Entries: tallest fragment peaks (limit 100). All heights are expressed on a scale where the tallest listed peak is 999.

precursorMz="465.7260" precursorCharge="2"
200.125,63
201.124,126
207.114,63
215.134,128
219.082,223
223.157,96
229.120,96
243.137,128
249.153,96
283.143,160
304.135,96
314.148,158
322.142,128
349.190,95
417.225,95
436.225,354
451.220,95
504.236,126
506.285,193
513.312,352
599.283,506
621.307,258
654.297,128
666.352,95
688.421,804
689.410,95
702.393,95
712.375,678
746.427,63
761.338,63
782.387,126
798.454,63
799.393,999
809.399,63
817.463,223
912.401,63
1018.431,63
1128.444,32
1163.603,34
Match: MSIYSAMK, 99%
PTMs: none
Precursor error: +2.6 ppm
Explained intensity: 48%
Cleavages seen: 5 of 7
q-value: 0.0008
Observed mass: 929.437 Da
Order not shown by the fragments: A6-K8
Annotation: 349.19 -> y_3 | 436.23 -> y_4 | 599.28 -> y_5 | 712.38 -> y_6 | 799.39 -> y_7 | 219.08 -> b_2 | 782.39 -> y_7-NH3 | 314.15 -> b_3-H2O | 201.12 -> internal SI | 322.14 -> internal YSA | 451.22 -> internal SIYS

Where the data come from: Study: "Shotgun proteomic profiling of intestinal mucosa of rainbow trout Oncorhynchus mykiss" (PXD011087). Source organism: Oncorhynchus mykiss. Recorded for this sample: material: posterior intestinal mucosa; treatment: mock exposure (sterile tryptic soya broth); time: 3 days post exposure; extract: FASP tryptic digest. The protein sample was treated with trypsin for digestion. The instrument used was TripleTOF 5600.